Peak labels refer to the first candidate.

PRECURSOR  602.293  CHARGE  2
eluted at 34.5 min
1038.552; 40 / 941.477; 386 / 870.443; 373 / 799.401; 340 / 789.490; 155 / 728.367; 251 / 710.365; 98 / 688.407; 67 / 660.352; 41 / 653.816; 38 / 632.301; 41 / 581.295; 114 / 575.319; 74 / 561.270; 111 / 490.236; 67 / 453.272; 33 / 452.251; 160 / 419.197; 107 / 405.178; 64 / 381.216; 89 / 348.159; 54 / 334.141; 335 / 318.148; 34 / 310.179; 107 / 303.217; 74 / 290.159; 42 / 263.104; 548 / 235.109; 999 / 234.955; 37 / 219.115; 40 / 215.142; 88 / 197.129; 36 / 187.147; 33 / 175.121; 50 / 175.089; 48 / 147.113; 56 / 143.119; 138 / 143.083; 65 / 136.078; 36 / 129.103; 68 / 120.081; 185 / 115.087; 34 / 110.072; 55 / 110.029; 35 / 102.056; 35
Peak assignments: 147.113 [y1] | 310.179 [y2] | 381.216 [y3] | 452.251 [y4] | 581.295 [y5] | 728.367 [y6] | 799.401 [y7] | 870.443 [y8] | 941.477 [y9] | 263.104 [b2] | 334.141 [b3] | 405.178 [b4] | 129.103 [y1-H2O] | 235.109 [a2] | 115.087 [internal AA-CO] | 143.083 [internal AA] | 219.115 [internal FA] | 348.159 [internal AFE] | 419.197 [internal AAFE] | 102.056 [imm E] | 120.081 [imm F] | 136.078 [imm Y]
Ranked matches: {"DFAAAFEAAYK": "99%"}
Formula: C57H78N12O17 | Explained intensity: 76% | Neutral mass: 1202.571 Da | Order taken from the database: D1-F2

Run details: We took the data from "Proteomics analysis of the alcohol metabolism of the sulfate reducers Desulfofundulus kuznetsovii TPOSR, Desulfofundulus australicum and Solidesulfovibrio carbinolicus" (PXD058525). Proteins were subjected to digestion with trypsin. Tandem mass spectra were obtained on Orbitrap Exploris 480 by means of HCD fragmentation.